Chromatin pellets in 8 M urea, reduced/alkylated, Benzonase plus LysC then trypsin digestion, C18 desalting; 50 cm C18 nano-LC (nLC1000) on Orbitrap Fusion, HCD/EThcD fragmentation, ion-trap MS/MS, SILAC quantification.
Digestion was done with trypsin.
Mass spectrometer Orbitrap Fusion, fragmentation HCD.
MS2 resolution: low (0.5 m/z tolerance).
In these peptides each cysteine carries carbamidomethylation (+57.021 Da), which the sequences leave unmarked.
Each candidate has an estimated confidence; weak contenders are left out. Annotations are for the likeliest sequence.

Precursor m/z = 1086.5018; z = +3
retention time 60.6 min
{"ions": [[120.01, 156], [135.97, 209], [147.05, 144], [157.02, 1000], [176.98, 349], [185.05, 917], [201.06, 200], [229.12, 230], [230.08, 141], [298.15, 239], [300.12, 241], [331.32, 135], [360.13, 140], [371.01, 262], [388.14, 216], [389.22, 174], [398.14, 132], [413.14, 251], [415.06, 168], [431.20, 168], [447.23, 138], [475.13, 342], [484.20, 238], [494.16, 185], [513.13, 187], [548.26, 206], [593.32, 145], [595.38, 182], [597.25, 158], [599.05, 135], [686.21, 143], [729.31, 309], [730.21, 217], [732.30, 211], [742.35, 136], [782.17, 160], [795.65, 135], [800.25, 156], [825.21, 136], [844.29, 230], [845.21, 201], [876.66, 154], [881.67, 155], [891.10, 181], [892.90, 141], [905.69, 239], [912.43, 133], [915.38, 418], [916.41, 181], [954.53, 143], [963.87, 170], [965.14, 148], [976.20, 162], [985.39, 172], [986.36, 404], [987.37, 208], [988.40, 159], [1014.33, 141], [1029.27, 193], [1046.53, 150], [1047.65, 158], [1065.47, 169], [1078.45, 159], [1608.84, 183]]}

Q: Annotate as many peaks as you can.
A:
  398.14 y(3)
  513.13 y(4)
  729.31 y(6)
  844.29 y(7)
  915.38 y(8)
  986.36 y(9)
  185.05 b(2)
  298.15 b(3)
  413.14 b(4)
  484.20 b(5)
  686.21 b(7)
  891.10 b(16)^2
  1029.27 b(18)^2
  157.02 a(2)
  963.87 b(17)-NH3^2 or b(17)-H2O^2
  120.01 imm F
  135.97 imm Y
  916.41 y(8) M+1
  987.37 y(9) M+1

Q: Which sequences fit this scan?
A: AIIDADSITQHPDFQQYLNTAADTDDNEK(+8), probability 0.99

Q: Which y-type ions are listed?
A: y3, y4, y6, y7, y8 and y9.